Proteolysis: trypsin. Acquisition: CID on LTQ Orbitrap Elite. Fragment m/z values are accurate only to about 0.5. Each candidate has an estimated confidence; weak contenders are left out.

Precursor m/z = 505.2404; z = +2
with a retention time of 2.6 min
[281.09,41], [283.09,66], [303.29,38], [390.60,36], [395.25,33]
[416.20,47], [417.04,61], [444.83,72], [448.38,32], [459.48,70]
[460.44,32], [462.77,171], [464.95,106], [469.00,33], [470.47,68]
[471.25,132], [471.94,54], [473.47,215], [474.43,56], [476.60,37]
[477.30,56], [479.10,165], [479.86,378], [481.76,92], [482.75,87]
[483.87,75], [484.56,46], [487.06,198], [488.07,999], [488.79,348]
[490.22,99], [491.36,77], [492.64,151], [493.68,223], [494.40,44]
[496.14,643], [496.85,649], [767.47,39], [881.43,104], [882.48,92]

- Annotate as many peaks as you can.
  - y2, 303.29
- prec-H2O²⁺, 496.14
- y6, 767.47
- y7, 881.43

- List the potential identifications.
  KNDTTM[Oxidation]QR, good, 95%